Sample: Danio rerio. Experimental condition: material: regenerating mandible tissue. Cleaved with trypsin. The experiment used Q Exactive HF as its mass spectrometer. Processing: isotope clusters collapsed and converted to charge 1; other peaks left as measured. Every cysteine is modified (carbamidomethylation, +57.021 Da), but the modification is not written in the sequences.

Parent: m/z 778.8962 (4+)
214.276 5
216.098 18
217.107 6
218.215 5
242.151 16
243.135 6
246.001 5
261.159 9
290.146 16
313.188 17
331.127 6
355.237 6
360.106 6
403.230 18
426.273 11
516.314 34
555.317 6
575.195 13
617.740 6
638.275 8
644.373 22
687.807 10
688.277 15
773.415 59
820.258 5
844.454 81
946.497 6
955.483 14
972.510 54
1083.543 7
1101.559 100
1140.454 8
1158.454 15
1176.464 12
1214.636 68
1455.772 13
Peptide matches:
1. SQDDEIGDGTTGVVVLAGALLEQAEQLLDR: very high, 99%
Calculated mass: 3111.5572 Da; Bond coverage: 15 of 29; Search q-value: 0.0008; Neutral mass: 3111.556 Da; Stretches of unproven order: S1-Q2, D4-E5, G7-G12, V13-A17, G18-L20, D29-R30
Explained peaks:
y2 290.146
y3 403.230
y4 516.314
y5 644.373
y6 773.415
y7 844.454
y8 972.510
y9 1101.559
y10 1214.636
y13 1455.772
b2 216.098
b3 331.127
b5 575.195
b6 688.277
b12 1176.464
y8-NH3 955.483
y9-H2O 1083.543
b12-H2O 1158.454
internal QL 242.151
internal EI 243.135
internal LAGA 313.188
internal DDE 360.106